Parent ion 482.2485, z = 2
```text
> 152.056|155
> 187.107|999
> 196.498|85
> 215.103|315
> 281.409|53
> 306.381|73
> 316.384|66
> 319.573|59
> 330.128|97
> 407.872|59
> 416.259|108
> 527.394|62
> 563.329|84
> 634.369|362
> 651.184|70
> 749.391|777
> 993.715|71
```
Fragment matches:
y3 +LQR	416.259
y4 +F	563.329
y5 +A	634.369
y6 +D	749.391
b2 +DV	215.103
b3 +D	330.128
a2	187.107
Sequences that fit: {"DVDAFLQR": 0.99}
Mods: none
Monoisotopic mass: 962.4821 Da
Precursor error: +0.3 ppm
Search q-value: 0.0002
Species: Caenorhabditis elegans

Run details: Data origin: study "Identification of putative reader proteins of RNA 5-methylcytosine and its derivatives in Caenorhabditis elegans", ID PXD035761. The biological material was derived from Caenorhabditis elegans. Experimental condition: material: whole worm lysate, RNA bait pulldown; time: gravid adult; medium: NGM plates with E. coli HB101. Proteolytic enzyme: trypsin. Measurements were performed with Q Exactive as the instrument. Peaks come from MaxQuant's processed lists, in which most multiply charged fragments are given as 1+.